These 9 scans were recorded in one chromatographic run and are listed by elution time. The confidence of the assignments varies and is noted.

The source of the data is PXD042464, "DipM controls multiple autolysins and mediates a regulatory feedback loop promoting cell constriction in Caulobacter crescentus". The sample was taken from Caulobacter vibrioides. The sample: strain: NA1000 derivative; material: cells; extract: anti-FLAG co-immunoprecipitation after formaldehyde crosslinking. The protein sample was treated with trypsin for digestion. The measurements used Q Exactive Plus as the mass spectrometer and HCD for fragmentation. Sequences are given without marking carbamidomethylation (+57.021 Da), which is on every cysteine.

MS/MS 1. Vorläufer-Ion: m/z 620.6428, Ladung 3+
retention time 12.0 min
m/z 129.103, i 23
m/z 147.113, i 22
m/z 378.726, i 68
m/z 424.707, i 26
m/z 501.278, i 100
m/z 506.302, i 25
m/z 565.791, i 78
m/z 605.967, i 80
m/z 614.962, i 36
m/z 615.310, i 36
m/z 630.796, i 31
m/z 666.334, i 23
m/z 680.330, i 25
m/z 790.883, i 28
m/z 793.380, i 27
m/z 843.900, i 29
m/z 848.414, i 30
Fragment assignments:
| m/z | ion |
|---|---|
| 501.278 | y4 |
| 378.726 | y6++ +RV |
| 565.791 | y9++ +MQD |
| 630.796 | b11++ |
| 680.330 | b12++ +V |
| 614.962 | precursor-NH3+++ |
Assignment: TGSQRAEMQDRVPQTR
How sure: 90%
Close rivals: none
Mass error: -0.1 ppm
Protein match: M16 family peptidase (CCNA_02661, A0A0H3CB39)
Organism: Caulobacter vibrioides

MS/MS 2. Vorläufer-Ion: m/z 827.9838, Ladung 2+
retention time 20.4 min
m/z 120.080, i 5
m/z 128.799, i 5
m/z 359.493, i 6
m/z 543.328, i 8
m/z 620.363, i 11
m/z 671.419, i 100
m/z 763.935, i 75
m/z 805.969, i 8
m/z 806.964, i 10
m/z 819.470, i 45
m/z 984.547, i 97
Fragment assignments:
| m/z | ion |
|---|---|
| 671.419 | y6 |
| 984.547 | b10 |
| 620.363 | b12++ +VR |
| 819.470 | precursor-NH3++ |
Assignment: RLGAVVTATDVRPATK
How sure: 60%
Close rivals: something else 40%

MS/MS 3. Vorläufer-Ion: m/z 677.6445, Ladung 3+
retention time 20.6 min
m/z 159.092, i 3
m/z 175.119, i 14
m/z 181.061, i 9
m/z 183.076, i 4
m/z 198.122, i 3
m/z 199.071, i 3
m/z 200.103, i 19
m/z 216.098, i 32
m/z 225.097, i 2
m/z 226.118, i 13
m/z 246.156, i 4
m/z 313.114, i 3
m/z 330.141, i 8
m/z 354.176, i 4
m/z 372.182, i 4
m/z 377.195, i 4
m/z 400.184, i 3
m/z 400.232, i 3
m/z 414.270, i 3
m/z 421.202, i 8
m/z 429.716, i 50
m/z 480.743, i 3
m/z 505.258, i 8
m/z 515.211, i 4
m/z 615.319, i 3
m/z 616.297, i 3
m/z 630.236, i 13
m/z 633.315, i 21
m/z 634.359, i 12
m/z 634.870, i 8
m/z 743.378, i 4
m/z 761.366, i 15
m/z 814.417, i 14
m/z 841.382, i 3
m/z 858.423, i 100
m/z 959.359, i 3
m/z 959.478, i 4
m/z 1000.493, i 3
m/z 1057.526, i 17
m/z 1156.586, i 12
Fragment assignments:
| m/z | ion |
|---|---|
| 175.119 | y1 +R |
| 246.156 | y2 +A |
| 377.195 | y3 +M |
| 505.258 | y4 +Q |
| 633.315 | y5 +Q |
| 761.366 | y6 +Q |
| 858.423 | y7 +P |
| 429.716 | y7++ |
| 959.478 | y8 +T |
| 216.098 | b2 +SQ |
| 330.141 | b3 +N |
| 959.359 | b9 |
| 616.297 | y5-NH3 |
| 421.202 | y7-NH3++ |
| 199.071 | b2-NH3 |
| 313.114 | b3-NH3 |
| 198.122 | int(PQ-CO) |
| 226.118 | int(PQ) |
| 354.176 | int(PQQ) |
| 400.184 | int(NPTS) |
| 515.211 | int(PTSND) |
| 630.236 | int(PTSNDD) |
Assignment: SQNPTSNDDLTPQQQMAR
How sure: 99%
Close rivals: none
Mass error: -0.3 ppm
Protein match: Cytochrome c oxidase assembly protein CtaG (ctaG, A0A0H3CBS6)
Organism: Caulobacter vibrioides

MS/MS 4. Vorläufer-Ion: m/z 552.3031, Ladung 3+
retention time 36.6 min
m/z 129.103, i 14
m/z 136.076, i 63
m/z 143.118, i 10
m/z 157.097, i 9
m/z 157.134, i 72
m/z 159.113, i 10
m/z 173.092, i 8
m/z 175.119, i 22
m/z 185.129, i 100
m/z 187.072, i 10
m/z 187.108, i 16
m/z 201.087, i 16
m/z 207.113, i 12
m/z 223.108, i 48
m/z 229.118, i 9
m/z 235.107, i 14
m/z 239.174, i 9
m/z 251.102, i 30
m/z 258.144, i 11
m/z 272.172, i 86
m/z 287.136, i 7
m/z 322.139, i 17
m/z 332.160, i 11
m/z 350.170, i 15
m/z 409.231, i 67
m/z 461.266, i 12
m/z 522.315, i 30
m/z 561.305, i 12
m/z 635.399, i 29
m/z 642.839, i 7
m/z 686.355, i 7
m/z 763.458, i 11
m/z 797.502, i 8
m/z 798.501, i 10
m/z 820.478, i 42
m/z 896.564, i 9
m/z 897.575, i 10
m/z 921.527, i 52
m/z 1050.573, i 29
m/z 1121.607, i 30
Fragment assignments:
| m/z | ion |
|---|---|
| 175.119 | y1 +R |
| 272.172 | y2 +P |
| 409.231 | y3 +H |
| 522.315 | y4 +I |
| 635.399 | y5 +L |
| 763.458 | y6 +Q |
| 820.478 | y7 +G |
| 921.527 | y8 +T |
| 461.266 | y8++ |
| 1050.573 | y9 +E |
| 1121.607 | y10 +A |
| 561.305 | y10++ |
| 642.839 | y11++ +Y |
| 686.355 | y12++ +S |
| 185.129 | b2 +LA |
| 157.134 | a2 |
| 159.113 | int(VS-CO) |
| 173.092 | int(AE-CO) |
| 187.108 | int(VS) |
| 201.087 | int(AE) |
| 207.113 | int(YA-CO) |
| 223.108 | int(SY-CO) |
| 235.107 | int(YA) |
| 251.102 | int(SY) |
| 258.144 | int(AVS) |
| 287.136 | int(TGQ) |
| 322.139 | int(SYA) |
| 332.160 | int(VSY-H2O) |
| 350.170 | int(VSY) |
| 136.076 | immonium Y |
Assignment: LAVSYAETGQLIHPR
How sure: 99%
Close rivals: none
Mass error: +2.2 ppm
Protein match: HemY domain membrane protein (CCNA_00073, A0A0H3C3P8)
Organism: Caulobacter vibrioides

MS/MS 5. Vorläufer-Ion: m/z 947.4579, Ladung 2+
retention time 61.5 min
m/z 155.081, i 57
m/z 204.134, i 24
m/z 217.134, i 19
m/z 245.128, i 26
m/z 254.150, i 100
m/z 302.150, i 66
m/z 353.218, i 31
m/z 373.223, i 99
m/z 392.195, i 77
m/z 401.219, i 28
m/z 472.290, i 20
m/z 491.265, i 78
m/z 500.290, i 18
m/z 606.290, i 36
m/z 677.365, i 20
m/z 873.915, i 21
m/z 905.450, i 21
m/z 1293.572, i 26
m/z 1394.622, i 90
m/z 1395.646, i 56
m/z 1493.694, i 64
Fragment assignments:
| m/z | ion |
|---|---|
| 204.134 | y2 +GK |
| 392.195 | y4 +GM |
| 491.265 | y5 +V |
| 606.290 | y6 +D |
| 905.450 | y8 +WI |
| 1293.572 | y12 |
| 1394.622 | y13 +T |
| 1493.694 | y14 +V |
| 873.915 | y17++ +PGV |
| 245.128 | b2 +FP |
| 302.150 | b3 +G |
| 401.219 | b4 +V |
| 500.290 | b5 +V |
| 217.134 | a2 |
| 373.223 | a4 |
| 472.290 | a5 |
| 155.081 | int(PG) |
| 254.150 | int(PGV) |
| 353.218 | int(PGVV) |
Assignment: FPGVVTSGEDWIDVGMGK
How sure: 99%
Close rivals: none
Mass error: +1.8 ppm
Protein match: Glyceraldehyde 3-phosphate dehydrogenase (CCNA_03358, A0A0H3CEP3)
Organism: Caulobacter vibrioides

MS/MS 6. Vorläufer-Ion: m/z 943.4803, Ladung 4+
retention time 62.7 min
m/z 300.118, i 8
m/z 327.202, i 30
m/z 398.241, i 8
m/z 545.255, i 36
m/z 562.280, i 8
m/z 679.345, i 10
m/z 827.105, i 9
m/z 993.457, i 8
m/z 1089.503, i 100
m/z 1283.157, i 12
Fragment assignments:
| m/z | ion |
|---|---|
| 562.280 | y6 |
| 1089.503 | y11 |
| 545.255 | y11++ |
| 327.202 | b3 +LNV |
| 1283.157 | b24-H2O++ |
| 300.118 | int(PSD) |
| 398.241 | int(NVLA) |
Assignment: LNVLAAVMGKPYHVIFHEFQGGSSVPSDVEGSGDVK
How sure: 60%
Close rivals: something else 40%

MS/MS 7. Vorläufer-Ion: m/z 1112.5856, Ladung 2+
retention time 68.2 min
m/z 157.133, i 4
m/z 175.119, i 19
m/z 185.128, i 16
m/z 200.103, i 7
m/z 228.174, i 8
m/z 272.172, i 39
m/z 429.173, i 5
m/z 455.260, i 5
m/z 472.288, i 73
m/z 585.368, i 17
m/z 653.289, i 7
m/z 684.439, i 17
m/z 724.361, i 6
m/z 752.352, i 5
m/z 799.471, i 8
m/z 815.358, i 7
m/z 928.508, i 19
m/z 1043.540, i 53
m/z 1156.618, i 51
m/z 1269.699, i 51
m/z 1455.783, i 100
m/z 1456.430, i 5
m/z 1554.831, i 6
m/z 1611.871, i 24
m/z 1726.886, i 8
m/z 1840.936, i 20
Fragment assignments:
| m/z | ion |
|---|---|
| 175.119 | y1 +R |
| 472.288 | y4 +PTV |
| 585.368 | y5 +L |
| 684.439 | y6 +V |
| 799.471 | y7 +D |
| 928.508 | y8 +E |
| 1043.540 | y9 +D |
| 1156.618 | y10 +I |
| 1269.699 | y11 +L |
| 1455.783 | y12 +W |
| 1554.831 | y13 +V |
| 1611.871 | y14 +G |
| 1726.886 | y15 +D |
| 1840.936 | y16 +N |
| 185.128 | b2 +LA |
| 455.260 | y4-NH3 |
| 653.289 | b7-NH3 |
| 752.352 | b8-NH3 |
| 157.133 | a2 |
| 200.103 | int(AQ) |
| 429.173 | int(AQND) |
Assignment: LAAQNDGVWLIDEDVLPTVR
How sure: 99%
Close rivals: none
Mass error: +1.4 ppm
Protein match: Aldose 1-epimerase (CCNA_03432, A0A0H3CCA0)
Organism: Caulobacter vibrioides

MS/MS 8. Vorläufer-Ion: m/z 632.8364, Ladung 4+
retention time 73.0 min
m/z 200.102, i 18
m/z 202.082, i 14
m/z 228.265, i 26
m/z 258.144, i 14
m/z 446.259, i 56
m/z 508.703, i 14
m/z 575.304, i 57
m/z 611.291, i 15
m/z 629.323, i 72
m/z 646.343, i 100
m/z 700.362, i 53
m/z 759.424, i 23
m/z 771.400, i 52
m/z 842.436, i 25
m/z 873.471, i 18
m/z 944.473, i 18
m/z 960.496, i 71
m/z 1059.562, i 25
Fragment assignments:
| m/z | ion |
|---|---|
| 446.259 | y4 |
| 575.304 | y5 +E |
| 646.343 | y6 +A |
| 759.424 | y7 +L |
| 873.471 | y8 +N |
| 960.496 | y9 +S |
| 1059.562 | y10 +V |
| 629.323 | b7 |
| 700.362 | b8 +A |
| 771.400 | b9 +A |
| 842.436 | b10 +A |
| 258.144 | y2-H2O |
| 200.102 | int(AQ) |
| 202.082 | int(SN) |
Assignment: SKEAAAAAAAQEASLVVSNLAEGLEK
How sure: 90%
Close rivals: none
Mass error: +1.4 ppm
Protein match: Chemoreceptor McpA (mcpA, Q00986)
Organism: Caulobacter vibrioides

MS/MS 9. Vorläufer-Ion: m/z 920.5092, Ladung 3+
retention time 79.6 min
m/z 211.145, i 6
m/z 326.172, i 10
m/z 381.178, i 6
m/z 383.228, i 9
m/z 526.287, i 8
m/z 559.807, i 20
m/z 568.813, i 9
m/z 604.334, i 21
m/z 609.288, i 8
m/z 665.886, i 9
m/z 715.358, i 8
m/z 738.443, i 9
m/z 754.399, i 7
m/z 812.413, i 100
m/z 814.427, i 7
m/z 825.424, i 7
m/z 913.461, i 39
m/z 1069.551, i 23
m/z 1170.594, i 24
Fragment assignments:
| m/z | ion |
|---|---|
| 715.358 | y7 |
| 812.413 | y8 +P |
| 913.461 | y9 +T |
| 1069.551 | y11 +GV |
| 1170.594 | y12 +T |
| 738.443 | b7 |
| 754.399 | y16-NH3++ |
| 211.145 | int(LP) |
| 326.172 | int(PLD) |
| 381.178 | int(PPAD) |
| 383.228 | int(IAPT) |
| 526.287 | int(PLDTV) |
| 609.288 | int(PPADID) |
Assignment: VLPLDTVDIAPTIAAVTGVTPPADIDGK
How sure: 60%
Close rivals: something else 40%